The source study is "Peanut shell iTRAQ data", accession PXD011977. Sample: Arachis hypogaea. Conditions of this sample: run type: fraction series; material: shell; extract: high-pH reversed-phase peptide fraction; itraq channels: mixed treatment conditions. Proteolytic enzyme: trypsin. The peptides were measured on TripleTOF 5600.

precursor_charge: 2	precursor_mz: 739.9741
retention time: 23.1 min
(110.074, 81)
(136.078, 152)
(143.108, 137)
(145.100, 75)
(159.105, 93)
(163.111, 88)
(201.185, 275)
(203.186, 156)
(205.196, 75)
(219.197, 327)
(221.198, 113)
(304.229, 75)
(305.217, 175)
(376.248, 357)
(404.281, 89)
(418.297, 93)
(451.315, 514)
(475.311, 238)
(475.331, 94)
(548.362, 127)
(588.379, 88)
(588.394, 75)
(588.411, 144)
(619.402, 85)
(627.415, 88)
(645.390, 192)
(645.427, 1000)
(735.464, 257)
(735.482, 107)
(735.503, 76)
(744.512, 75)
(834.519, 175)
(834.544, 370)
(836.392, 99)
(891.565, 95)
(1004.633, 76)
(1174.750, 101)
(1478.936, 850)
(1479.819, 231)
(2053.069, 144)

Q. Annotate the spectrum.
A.
451.32  y1
548.36  y2
645.43  y3
891.57  y5
1004.63  y6
376.25  b1
475.31  b2
588.39  b3
735.46  b4
834.54  b5
1478.94  precursor

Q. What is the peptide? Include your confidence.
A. (itraq8)-AVLFVPPK(itraq8) (prob. 0.99)

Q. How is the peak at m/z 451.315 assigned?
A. m/z 451.315: y1, the last residue (K), charge 1+.